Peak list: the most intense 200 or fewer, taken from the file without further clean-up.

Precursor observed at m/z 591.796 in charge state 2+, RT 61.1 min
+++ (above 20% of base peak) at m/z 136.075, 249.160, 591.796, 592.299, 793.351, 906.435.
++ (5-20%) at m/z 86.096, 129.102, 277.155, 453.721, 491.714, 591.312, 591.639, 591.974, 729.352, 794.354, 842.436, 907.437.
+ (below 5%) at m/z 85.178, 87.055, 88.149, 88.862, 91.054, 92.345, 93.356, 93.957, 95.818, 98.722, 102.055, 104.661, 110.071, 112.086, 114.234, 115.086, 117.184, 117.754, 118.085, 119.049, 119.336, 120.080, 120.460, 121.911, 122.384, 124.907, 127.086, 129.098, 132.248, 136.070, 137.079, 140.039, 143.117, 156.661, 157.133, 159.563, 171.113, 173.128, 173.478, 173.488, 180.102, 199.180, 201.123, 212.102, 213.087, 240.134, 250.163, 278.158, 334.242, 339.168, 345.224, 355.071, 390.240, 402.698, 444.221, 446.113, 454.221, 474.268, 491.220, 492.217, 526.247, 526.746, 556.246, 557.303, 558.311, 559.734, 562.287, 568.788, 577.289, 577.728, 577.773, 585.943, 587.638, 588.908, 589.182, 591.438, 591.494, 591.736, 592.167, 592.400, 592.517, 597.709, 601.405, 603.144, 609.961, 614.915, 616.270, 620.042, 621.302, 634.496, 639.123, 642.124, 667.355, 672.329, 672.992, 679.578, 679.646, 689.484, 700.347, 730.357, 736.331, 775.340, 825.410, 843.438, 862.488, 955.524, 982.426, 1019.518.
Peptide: YLLGDM[Oxidation]EGRL
Match confidence: very high
Chemical formula: C51H83N13O17S | Share of listed intensity explained: 73% | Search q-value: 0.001 | From protein: DNA damage-binding protein 1 (DDB1, Q16531) | Location: 271-280 | Observed mass: 1181.577 Da | Order taken from the database: G8-R9
Identified fragments: 86.096 = L/I immonium | 102.055 = E immonium | 112.086 = R-NH3 immonium | 136.075 = Y immonium | 137.079 = Y immonium 13C | 143.117 = int(LG-CO) | 171.113 = int(LG) | 249.160 = a2 | 250.163 = a2 13C | 277.155 = b2 | 278.158 = b2 13C | 345.224 = y3 | 390.240 = b3 | 453.721 = y8++ | 454.221 = y8++ 13C | 474.268 = y4 | 526.247 = b9++ | 526.746 = b9++ 13C | 557.303 = y5-CH4SO | 558.311 = y5-CH4SO 13C | 562.287 = b5 | 591.796 = precursor++ | 592.299 = precursor++ 13C | 621.302 = y5 | 672.329 = y6-CH4SO | 729.352 = y7-CH4SO | 730.357 = y7-CH4SO 13C | 736.331 = y6 | 775.340 = y7-H2O | 793.351 = y7 | 794.354 = y7 13C | 842.436 = y8-CH4SO | 843.438 = y8-CH4SO 13C | 906.435 = y8 | 907.437 = y8 13C | 955.524 = y9-CH4SO | 1019.518 = y9

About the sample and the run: Organism(s): Homo sapiens. No protease was added before measurement. Peptides were fragmented with HCD and the spectra were recorded on Orbitrap Fusion.